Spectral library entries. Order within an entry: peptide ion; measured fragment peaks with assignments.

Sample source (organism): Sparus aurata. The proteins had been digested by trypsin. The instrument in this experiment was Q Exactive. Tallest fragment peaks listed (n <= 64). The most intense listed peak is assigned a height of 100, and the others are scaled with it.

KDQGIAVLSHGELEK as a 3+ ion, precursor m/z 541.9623
BEGIN PEAKS
(120.081 44)
(129.102 100) = y1-18
(130.086 36) = y1-17
(133.043 12)
(136.061 21)
(136.075 35)
(143.117 14)
(147.112 43) = y1
(167.081 10)
(171.076 13)
(171.112 11)
(171.149 10)
(175.118 34)
(185.091 10)
(185.164 13)
(187.144 10)
(201.122 10)
(207.112 13)
(219.079 10)
(219.112 16)
(226.118 10) = b2-18
(227.102 11) = b2-17
(244.092 13)
(244.128 10) = b2
(244.164 11)
(251.150 10)
(258.144 13) = y2-18
(267.117 13)
(301.113 18) = internal DQG
(303.177 14)
(341.217 23) = internal GIAV
(356.683 22) = y6^2
(400.199 13) = y7^2
(416.260 14)
(419.207 16)
(503.292 58)
(521.281 13)
(524.246 10)
(535.226 9)
(536.285 9) = parent-17^3
(553.234 12)
(571.245 21)
(575.301 36) = y5
(588.271 16)
(596.301 9) = b6-17
(611.313 15)
(613.328 34) = b6
(618.320 17) = b12^2
(634.365 16)
(650.360 42)
(712.353 14) = y6
(712.397 23) = b7
(737.392 35)
(760.393 10)
(788.424 18)
(799.391 48) = y7
(824.423 17)
(835.454 9)
(837.406 17)
(881.446 22)
(912.473 24) = y8
(920.436 18)
(938.466 55)
(1082.581 15) = y10
END PEAKS
Reliability: 0.99